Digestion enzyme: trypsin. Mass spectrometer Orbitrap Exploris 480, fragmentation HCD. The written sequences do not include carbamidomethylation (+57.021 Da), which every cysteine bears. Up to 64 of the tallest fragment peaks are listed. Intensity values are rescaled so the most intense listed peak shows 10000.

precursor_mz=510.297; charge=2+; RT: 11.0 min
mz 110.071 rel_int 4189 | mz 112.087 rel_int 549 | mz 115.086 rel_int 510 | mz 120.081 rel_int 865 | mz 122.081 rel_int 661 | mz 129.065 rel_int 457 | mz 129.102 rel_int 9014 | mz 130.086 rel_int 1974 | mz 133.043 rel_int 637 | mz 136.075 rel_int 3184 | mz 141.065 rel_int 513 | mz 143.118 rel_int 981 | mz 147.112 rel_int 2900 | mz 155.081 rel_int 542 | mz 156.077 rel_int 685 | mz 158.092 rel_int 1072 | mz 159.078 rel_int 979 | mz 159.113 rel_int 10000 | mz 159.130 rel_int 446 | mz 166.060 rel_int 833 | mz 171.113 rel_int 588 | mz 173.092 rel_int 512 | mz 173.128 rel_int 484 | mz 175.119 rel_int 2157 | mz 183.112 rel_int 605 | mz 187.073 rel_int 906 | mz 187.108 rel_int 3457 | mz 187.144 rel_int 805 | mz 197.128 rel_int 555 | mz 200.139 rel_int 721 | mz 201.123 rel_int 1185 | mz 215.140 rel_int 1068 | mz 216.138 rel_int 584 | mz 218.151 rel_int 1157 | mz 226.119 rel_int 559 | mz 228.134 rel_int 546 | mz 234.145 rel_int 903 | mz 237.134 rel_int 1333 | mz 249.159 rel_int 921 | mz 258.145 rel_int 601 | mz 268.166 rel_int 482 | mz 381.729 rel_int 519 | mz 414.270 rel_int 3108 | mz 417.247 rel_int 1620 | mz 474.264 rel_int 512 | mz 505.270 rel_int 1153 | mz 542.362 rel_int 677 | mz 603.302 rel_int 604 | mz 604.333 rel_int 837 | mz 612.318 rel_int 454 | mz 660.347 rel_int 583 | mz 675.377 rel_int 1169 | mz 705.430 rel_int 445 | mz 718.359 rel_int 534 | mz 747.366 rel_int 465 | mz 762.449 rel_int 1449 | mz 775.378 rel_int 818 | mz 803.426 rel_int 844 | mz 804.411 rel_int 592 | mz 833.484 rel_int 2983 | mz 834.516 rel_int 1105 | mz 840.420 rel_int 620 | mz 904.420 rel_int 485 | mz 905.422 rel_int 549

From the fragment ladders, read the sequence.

From precursor m/z 510.297 and charge 2+, the neutral mass comes to 1018.579 Da.

From a start of water plus a proton (19.018), the y ions read from the C-terminal end:
y1 147.112: +128.094 = K
y2 218.151: +71.039 = A
y4 414.270: +196.119 = a gap that may be P + V (this step gives no order)
y5 542.362: +128.092 = K
y6 705.430: +163.068 = Y
y7 762.449: +57.019 = G
y8 833.484: +71.035 = A
Between the last y ion and the whole peptide (MH+): 186.10 = a gap that may be S + V (this step gives no order)

b ions in order from the N-terminus, measured from a proton (1.007):
b2 187.108: +186.101 = a gap that may be S + V (this step gives no order)
b3 258.145: +71.037 = A

Partial sequence: <186.101>AGYK<196.119>AK.

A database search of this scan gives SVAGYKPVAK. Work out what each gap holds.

The gap of 186.101 is SV, calculated 186.100.
The gap of 196.119 is PV, calculated 196.121.
The whole peptide comes to 1018.581 Da, against 1018.579 measured.

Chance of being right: 0.99
Annotated peaks: {"129.065": "AG internal", "129.102": "y(1)-H2O", "130.086": "y(1)-NH3", "136.075": "Imm-Y", "143.118": "VA-CO internal", "147.112": "y(1)", "159.113": "a(2)", "171.113": "VA internal", "187.108": "b(2)", "197.128": "PV internal", "200.139": "y(2)-H2O", "201.123": "y(2)-NH3", "218.151": "y(2)", "228.134": "VAG internal", "258.145": "b(3)", "268.166": "PVA internal", "381.729": "y(7)++", "414.270": "y(4)", "417.247": "y(8)++", "542.362": "y(5)", "705.430": "y(6)", "762.449": "y(7)", "833.484": "y(8)"}